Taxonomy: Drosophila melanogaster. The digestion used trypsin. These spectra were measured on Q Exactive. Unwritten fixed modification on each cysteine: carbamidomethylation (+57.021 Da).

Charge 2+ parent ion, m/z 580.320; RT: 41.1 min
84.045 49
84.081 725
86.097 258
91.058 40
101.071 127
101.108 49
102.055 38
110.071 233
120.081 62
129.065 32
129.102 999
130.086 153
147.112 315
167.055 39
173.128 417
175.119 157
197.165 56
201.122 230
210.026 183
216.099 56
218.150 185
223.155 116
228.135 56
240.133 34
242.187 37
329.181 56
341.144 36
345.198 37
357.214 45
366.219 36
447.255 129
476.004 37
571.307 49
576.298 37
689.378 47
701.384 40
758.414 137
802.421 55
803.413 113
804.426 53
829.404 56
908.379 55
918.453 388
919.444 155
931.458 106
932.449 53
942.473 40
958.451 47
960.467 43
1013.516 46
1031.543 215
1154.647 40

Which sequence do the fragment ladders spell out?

Precursor m/z 580.320, charge 2+, neutral mass 1158.625 Da.

The y-ion series, read from the C-terminus, with a start of 19.018 (water plus a proton):
y1 147.112: +128.094 = K
y2 218.150: +71.038 = A
y4 447.255: +229.105 = maybe Q + T; order not shown
y5 576.298: +129.043 = E
y6 689.378: +113.080 = L/I
y7 803.413: +114.035 = N
y8 918.453: +115.040 = D
y9 1031.543: +113.090 = L/I
Gap between the last y ion and the whole peptide (MH+): 128.09 = K

Stepping through the b ions from the N-terminus, beginning from a proton (1.007):
b2 242.187: +241.180 = maybe K + L/I; order not shown
b3 357.214: +115.027 = D
b? 942.473: +585.259 = a gap, left open
b? 1013.516: +71.043 = A
Gap between the last b ion and the whole peptide (MH+, less water): 128.11 = K

The steps fix KLDNLE[gap 229.105]AK, where a mass stands for residues that they leave open. L stands for leucine or isoleucine, which have the same mass.

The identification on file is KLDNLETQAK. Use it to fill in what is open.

Gap 229.105 -> TQ (229.106)
Calculated mass 1158.624 Da; observed 1158.625 Da.

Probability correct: 99%
Peak identities:
129.10  y1-H2O
84.08  imm(K-NH3)
918.45  y8
147.11  y1
86.10  imm(L/I)
201.12  y2-NH3
1031.54  y9
218.15  y2
130.09  y1-NH3
447.26  y4
101.07  imm(Q)
803.41  y7
329.18  y3-NH3
84.05  imm(E-H2O)
101.11  a1
571.31  p-H2O^2
689.38  y6
1013.52  b9
357.21  b3
942.47  b8
102.06  imm(E)
345.20  y6^2
576.30  y5
242.19  b2